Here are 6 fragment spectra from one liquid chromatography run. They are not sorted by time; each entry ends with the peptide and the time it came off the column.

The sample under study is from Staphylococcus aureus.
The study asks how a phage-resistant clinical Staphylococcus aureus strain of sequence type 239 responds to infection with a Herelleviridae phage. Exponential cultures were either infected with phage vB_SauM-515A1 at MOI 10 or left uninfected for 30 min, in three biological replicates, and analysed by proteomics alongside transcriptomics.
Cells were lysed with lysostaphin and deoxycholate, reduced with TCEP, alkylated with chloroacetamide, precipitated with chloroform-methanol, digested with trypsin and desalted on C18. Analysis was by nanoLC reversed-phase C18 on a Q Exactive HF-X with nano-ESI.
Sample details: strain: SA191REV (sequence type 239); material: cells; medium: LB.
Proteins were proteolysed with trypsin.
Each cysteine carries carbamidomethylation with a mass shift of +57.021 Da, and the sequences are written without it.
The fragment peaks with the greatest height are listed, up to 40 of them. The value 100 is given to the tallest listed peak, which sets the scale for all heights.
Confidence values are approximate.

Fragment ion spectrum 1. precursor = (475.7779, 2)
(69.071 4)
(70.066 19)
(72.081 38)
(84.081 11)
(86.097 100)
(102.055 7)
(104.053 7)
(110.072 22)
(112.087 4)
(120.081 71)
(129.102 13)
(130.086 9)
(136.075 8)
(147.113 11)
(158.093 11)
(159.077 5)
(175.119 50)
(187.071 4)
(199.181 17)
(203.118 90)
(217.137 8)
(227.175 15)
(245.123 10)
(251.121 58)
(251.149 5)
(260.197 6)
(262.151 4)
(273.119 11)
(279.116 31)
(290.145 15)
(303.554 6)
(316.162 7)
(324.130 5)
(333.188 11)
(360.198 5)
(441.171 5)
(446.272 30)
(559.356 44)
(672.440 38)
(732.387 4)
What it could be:
- FMILLASR, 99%
Annotation: y1 (175.119), y2 (262.151), y3 (333.188), y4 (446.272), y5 (559.356), y6 (672.440), b2 (279.116), y1-NH3 (158.093), y2-NH3 (245.123), y3-NH3 (316.162), a2 (251.121), int(AS) (159.077), int(IL-CO) (199.181), int(IL) (227.175), imm(L/I) (86.097), imm(M) (104.053), imm(R-NH3) (112.087), imm(F) (120.081)
RT (min): 88.2

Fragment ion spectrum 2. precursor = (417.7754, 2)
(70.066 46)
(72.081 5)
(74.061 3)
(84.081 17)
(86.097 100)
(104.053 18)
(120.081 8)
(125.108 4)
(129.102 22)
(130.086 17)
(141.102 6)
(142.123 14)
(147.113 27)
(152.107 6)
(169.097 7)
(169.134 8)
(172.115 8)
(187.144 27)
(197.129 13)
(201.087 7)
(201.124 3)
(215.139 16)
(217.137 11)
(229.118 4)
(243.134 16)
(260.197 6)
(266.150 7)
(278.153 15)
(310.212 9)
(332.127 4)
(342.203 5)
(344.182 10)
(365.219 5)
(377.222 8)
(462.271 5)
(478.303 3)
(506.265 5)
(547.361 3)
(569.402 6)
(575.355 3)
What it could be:
- PPAPVLLK, 95%
Annotation: y1 (147.113), y2 (260.197), y5 (569.402), b3 (266.150), b5 (462.271), b6 (575.355), y1-H2O (129.102), y1-NH3 (130.086), a6 (547.361), int(PA-CO) (141.102), int(PA) (169.097), int(PV-CO) (169.134), int(PV) (197.129), int(PVL) (310.212), int(PAPV) (365.219), int(PAPVL) (478.303), imm(P) (70.066), imm(V) (72.081), imm(K-NH3) (84.081), imm(L/I) (86.097)
RT (min): 65.3

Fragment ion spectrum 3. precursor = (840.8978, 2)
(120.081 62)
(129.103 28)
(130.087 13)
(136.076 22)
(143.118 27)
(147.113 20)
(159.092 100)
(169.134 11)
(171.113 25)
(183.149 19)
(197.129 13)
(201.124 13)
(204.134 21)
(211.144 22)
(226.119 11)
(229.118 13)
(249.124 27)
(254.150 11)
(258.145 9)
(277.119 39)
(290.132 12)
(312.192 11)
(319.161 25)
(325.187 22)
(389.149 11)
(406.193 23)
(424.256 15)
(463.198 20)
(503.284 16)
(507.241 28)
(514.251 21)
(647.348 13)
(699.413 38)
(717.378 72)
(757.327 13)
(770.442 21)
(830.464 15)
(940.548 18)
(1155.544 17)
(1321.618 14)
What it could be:
- FEWMEQLPLTSN(+0.98)GK, 99%
Annotation: y1 (147.113), y2 (204.134), y3 (319.161), y4 (406.193), y5 (507.241), y7 (717.378), y8 (830.464), b2 (277.119), b3 (463.198), y1-H2O (129.103), y1-NH3 (130.087), a2 (249.124), int(LP-CO) (183.149), int(LP) (211.144), int(PLT) (312.192), int(MEQ) (389.149), int(PLTSN(+0.98)) (514.251), imm(F) (120.081), imm(W) (159.092)
RT (min): 97.5

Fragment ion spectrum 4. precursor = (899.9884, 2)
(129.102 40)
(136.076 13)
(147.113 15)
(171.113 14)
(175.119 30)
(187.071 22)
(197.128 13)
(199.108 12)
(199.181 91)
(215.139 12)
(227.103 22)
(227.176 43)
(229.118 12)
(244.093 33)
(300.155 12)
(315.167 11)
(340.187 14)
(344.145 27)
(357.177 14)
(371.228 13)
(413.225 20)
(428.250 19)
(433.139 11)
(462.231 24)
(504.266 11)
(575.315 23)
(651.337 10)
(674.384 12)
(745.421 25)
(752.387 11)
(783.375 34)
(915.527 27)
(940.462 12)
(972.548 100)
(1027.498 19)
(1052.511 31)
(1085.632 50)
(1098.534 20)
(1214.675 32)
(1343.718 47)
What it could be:
- LGEGVEELGGLAVIGTER, 90%
Annotation: y1 (175.119), y4 (462.231), y5 (575.315), y6 (674.384), y7 (745.421), y9 (915.527), y10 (972.548), y11 (1085.632), y12 (1214.675), y13 (1343.718), b2 (171.113), b3 (300.155), b4 (357.177), int(GE) (187.071), int(VE) (229.118), int(GEG) (244.093), int(VIGT) (371.228)
RT (min): 95.5

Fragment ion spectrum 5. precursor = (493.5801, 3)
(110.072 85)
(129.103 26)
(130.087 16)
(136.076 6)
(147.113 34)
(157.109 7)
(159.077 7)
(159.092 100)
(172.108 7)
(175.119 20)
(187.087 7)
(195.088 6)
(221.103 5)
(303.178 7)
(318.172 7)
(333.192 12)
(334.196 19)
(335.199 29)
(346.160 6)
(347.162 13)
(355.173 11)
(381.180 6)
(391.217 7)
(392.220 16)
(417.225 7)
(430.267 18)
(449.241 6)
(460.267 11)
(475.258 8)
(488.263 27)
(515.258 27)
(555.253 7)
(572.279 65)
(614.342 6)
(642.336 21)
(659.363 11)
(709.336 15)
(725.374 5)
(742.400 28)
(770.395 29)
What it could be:
- RPYAPGQHGPN(+0.98)QR, 85%
- RPYAPGQHGPNQ(+0.98)R, 10%
The site of the modification is ambiguous.
Annotation, assuming the first: y1 (175.119), y2 (303.178), y4 (515.258), y5 (572.279), y6 (709.336), y6²⁺ (355.173), b3 (417.225), b4 (488.263), b6 (642.336), b7 (770.395), y1-H2O (157.109), y5-NH3 (555.253), a4 (460.267), a6 (614.342), a7 (742.400), int(HG) (195.088), imm(H) (110.072), imm(Y) (136.076)
RT (min): 32.7

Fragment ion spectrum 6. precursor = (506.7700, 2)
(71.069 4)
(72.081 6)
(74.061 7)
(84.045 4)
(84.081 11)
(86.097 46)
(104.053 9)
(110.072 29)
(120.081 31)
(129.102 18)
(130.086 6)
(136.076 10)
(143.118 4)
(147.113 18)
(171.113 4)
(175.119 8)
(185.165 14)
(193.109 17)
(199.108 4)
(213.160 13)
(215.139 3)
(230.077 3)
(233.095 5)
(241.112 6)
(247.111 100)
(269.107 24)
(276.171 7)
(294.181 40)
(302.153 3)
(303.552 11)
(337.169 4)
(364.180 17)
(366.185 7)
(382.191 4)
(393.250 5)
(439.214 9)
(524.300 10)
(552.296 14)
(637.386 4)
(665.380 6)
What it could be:
- HMLGLLTPM, 99%
Annotation: y2 (247.111), b2 (269.107), b3 (382.191), b4 (439.214), b5 (552.296), b6 (665.380), b3-H2O (364.180), a2 (241.112), a5 (524.300), a6 (637.386), int(LG-CO) (143.118), int(LG) (171.113), int(TP) (199.108), int(LT) (215.139), int(MLG) (302.153), imm(T) (74.061), imm(L/I) (86.097), imm(M) (104.053), imm(H) (110.072)
RT (min): 93.0